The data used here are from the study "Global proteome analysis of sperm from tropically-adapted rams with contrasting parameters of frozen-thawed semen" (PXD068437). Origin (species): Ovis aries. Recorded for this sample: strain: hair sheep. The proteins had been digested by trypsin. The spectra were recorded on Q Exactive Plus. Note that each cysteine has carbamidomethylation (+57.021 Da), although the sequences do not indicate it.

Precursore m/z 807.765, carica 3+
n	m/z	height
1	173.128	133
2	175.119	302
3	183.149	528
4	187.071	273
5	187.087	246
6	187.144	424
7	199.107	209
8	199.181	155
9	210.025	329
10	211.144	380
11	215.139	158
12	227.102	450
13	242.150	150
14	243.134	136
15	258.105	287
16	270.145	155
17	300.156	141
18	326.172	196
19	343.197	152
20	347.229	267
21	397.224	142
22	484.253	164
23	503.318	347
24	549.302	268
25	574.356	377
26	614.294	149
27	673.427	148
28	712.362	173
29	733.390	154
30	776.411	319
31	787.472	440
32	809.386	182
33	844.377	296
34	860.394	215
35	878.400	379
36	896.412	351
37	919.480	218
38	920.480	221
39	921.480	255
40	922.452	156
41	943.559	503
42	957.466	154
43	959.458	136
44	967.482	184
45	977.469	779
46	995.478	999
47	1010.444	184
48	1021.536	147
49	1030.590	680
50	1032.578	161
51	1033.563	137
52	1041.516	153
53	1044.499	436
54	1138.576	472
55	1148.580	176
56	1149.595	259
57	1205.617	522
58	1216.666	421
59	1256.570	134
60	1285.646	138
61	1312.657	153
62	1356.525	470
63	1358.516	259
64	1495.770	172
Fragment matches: 347.229 = y3 +SLK; 503.318 = y5 +GV; 574.356 = y6 +A; 673.427 = y7 +V; 787.472 = y8 +N; 943.559 = y10 +GV; 1030.590 = y11 +S; 1216.666 = y12 +W; 809.386 = b8; 896.412 = b9 +S; 995.478 = b10 +V; 1205.617 = b12 +PL; 215.139 = y4-NH3++; 878.400 = b9-H2O; 977.469 = b10-H2O; 199.181 = a2; 967.482 = a10; 300.156 = IGE internal; 397.224 = PLW internal; 484.253 = PLWS internal
Match: IIGEHGDSSVPLWSGVNVAGVSLK
Match confidence: very likely
Molecular formula: C108H173N29O34
Calculated mass: 2420.2700 Da
Observed mass: 2420.273 Da
Order taken from the database: I1-S8, P11-L12, G15-V16, G20-V21, S22-K24